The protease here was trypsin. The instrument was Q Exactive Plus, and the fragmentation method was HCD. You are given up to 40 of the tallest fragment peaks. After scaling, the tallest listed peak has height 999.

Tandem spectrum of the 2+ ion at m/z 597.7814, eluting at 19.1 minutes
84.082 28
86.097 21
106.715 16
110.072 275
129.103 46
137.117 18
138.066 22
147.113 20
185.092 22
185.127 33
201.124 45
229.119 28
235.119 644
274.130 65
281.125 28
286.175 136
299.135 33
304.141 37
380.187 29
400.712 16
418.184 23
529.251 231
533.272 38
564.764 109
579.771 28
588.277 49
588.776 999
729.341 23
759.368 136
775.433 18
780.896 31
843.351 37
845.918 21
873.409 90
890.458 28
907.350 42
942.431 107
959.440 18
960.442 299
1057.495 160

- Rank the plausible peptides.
  * HPSNPEGYAGR[+10.0083] (0.99)

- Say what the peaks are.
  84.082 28 none
86.097 21 none
106.715 16 none
110.072 275 immonium H
129.103 46 none
137.117 18 none
138.066 22 none
147.113 20 none
185.092 22 int. PS
185.127 33 y1+
201.124 45 none
229.119 28 none
235.119 644 b2+
274.130 65 none
281.125 28 int. PSN-H2O
286.175 136 none
299.135 33 int. PSN
304.141 37 b3-H2O+
380.187 29 y7++
400.712 16 none
418.184 23 b4-H2O+
529.251 231 y10++
533.272 38 y5+
564.764 109 none
579.771 28 none
588.277 49 none
588.776 999 precursor-H2O++
729.341 23 none
759.368 136 y7+
775.433 18 none
780.896 31 none
843.351 37 none
845.918 21 none
873.409 90 y8+
890.458 28 none
907.350 42 none
942.431 107 y9-H2O+
959.440 18 none
960.442 299 y9+
1057.495 160 y10+

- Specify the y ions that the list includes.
  y1, y5, y7, y8, y9 and y10.

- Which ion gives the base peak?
  Identity of m/z 588.776: precursor-H2O++ - the whole peptide after loss of water.

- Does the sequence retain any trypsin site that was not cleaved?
  Missed cleavages: none.

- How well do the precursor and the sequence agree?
  The calculated m/z is 597.7799, so the error is +2.5 ppm.